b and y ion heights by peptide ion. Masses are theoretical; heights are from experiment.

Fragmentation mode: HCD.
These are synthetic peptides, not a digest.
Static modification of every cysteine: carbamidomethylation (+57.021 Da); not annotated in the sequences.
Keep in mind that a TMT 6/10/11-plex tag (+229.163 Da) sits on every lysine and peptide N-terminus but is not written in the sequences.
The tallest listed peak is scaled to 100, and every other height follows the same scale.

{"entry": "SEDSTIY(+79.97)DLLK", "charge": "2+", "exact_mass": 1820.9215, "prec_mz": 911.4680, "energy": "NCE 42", "mzs": [317.2022,376.2757,446.2448,489.3598,561.2718,602.4438,648.3038,717.4708,749.3515,862.4355,960.5005,1105.4652,1220.4922,1261.6642,1333.5762], "intensities": [27,95,23,35,100,46,24,12,41,23,7,5,23,6,4], "label": ["b1+","y1+","b2+","y2+","b3+","y3+","b4+","y4+","b5+","b6+","y5+","b7+","b8+","y8+","b9+"]}

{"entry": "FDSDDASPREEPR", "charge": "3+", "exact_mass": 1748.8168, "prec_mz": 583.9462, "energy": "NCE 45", "mzs": [175.1190,272.1717,377.2386,392.2090,401.2143,435.7250,471.2436,492.2656,528.7571,530.2569,579.2976,610.7909,629.7866,675.3122,694.3245,809.3515,880.3886,967.4206], "intensities": [47,100,9,4,4,1,11,24,4,10,8,3,2,1,28,47,6,4], "label": ["y1+","y2+","b1+","y6++","y3+","y7++","y8++","b2+","y9++","y4+","b3+","b9++","y11++","b10++","b4+","b5+","b6+","b7+"]}

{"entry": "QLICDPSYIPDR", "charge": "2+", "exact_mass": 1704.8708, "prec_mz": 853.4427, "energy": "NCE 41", "mzs": [175.1190,290.1459,358.2288,387.1987,471.3128,500.2827,584.3969,663.3461,744.4276,750.3781,847.4308,859.4545,1043.5393,1122.4884,1206.6027,1235.5725,1348.6566], "intensities": [55,2,59,25,38,5,20,4,7,2,100,37,6,2,2,2,2], "label": ["y1+","y2+","b1+","y3+","b2+","y4+","b3+","y5+","b4+","y6+","y7+","b5+","b7+","y9+","b8+","y10+","y11+"]}

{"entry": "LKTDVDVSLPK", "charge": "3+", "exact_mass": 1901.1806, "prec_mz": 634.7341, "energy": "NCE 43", "mzs": [237.1679,343.2543,350.7597,376.2757,401.2836,458.7970,473.3285,508.3312,565.8447,586.4125,615.3789,658.8950,673.4446,700.5121,772.5130,780.4741,801.5599,887.5400,916.5868,986.6083,1015.6552,1130.6821,1229.7506,1316.7826], "intensities": [7,7,4,23,2,68,100,4,94,6,9,11,10,3,7,1,1,3,6,2,1,7,2,2], "label": ["y2++","b1+","b2++","y1+","b3++","b4++","y2+","b5++","b6++","y3+","b7++","b8++","y4+","b2+","y5+","y10++","b3+","y6+","b4+","y7+","b5+","b6+","b7+","b8+"]}

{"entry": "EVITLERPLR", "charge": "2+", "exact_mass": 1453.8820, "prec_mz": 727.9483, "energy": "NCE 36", "mzs": [175.1190,288.2030,359.2128,385.2558,458.2812,535.8240,541.3569,548.8455,571.3653,584.3504,640.8924,670.3995,672.4130,783.4835,785.4970,884.5312,914.5396,997.6153,1070.6407,1096.6837], "intensities": [100,6,99,62,75,45,40,22,55,7,23,9,60,9,36,17,61,24,22,32], "label": ["y1+","y2+","b1+","y3+","b2+","b7++","y4+","y9++","b3+","b8++","b9++","y5+","b4+","y6+","b5+","y7+","b6+","y8+","b7+","y9+"]}

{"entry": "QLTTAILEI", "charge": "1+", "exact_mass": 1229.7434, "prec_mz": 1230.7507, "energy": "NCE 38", "mzs": [358.2288,471.3128,572.3605,673.4082,744.4453,857.5294,970.6135,1099.6560], "intensities": [100,54,52,69,90,33,9,3], "label": ["b1+","b2+","b3+","b4+","b5+","b6+","b7+","b8+"]}